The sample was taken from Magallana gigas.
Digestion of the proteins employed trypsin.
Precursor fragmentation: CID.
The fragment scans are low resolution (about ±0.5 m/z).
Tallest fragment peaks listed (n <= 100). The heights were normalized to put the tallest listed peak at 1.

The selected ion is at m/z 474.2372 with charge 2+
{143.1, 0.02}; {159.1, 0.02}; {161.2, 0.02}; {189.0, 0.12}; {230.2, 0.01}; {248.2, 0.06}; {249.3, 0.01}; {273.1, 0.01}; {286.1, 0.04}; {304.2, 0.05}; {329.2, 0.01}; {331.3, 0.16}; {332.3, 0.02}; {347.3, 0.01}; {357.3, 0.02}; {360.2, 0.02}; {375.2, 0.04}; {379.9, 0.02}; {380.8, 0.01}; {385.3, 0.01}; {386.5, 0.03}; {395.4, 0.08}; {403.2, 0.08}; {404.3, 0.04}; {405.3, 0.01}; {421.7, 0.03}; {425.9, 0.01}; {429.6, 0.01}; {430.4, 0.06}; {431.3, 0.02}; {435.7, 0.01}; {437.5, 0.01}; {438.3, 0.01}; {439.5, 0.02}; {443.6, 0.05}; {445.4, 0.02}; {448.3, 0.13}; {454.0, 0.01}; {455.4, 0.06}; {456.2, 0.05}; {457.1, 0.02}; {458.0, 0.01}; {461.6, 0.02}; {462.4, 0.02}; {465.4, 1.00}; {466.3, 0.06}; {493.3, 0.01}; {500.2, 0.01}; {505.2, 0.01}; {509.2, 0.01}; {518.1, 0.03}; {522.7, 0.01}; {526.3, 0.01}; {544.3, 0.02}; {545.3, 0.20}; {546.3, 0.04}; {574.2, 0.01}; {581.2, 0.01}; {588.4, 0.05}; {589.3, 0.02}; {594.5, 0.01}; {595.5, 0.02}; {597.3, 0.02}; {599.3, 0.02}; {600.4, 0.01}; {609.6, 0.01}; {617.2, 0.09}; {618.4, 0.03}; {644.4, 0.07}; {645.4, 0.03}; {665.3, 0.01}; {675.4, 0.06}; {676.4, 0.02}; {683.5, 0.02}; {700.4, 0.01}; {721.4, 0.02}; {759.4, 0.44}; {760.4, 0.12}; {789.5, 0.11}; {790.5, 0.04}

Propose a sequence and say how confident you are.
#1 STDVDVPSK	99%

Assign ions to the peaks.
331.3,y3
430.4,y4
545.3,y5
644.4,y6
759.4,y7
189.0,b2
304.2,b3
403.2,b4
518.1,b5
617.2,b6
286.1,b3-18
599.3,b6-18
161.2,a2
465.4,precursor-18^2
431.3,y4 M+1
546.3,y5 M+1
618.4,b6 M+1
645.4,y6 M+1
760.4,y7 M+1